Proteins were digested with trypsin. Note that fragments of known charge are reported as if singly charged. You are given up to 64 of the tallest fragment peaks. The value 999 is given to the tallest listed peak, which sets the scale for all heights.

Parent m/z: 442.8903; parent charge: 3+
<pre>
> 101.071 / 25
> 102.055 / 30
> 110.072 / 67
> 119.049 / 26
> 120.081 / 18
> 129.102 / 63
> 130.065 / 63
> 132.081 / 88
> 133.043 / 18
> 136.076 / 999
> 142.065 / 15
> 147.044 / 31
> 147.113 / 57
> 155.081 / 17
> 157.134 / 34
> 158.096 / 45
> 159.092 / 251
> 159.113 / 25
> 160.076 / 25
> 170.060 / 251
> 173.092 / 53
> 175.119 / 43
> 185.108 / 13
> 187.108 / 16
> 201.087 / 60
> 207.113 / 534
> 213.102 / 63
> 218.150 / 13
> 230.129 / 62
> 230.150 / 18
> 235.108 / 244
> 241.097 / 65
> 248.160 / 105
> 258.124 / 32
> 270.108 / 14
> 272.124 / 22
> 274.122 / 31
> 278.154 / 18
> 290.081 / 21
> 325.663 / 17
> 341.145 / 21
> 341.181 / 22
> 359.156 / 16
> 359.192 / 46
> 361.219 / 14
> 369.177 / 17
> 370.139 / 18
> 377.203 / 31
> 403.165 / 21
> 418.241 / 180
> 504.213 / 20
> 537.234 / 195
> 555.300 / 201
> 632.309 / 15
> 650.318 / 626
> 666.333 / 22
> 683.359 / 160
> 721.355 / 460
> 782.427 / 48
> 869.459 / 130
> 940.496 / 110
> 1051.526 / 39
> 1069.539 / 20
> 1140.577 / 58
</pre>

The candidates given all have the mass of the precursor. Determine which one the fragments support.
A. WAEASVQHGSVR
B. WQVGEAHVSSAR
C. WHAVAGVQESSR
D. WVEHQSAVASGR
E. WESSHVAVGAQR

(A)
Matches among the b and y ions: 12 for A, 2 for B, 2 for C, 2 for D and 3 for E.

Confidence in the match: 99%
Marked peaks: [(101.07, "imm Q"), (102.06, "imm E"), (110.07, "imm H"), (159.09, "imm W"), (175.12, "y1"), (230.13, "a2"), (258.12, "b2"), (272.12, "internal AEA"), (278.15, "y5²⁺"), (359.16, "internal AEAS"), (361.22, "y3"), (418.24, "y4"), (555.30, "y5"), (666.33, "y6-NH3"), (683.36, "y6"), (782.43, "y7"), (869.46, "y8"), (940.50, "y9"), (1051.53, "y10-H2O"), (1069.54, "y10"), (1140.58, "y11")]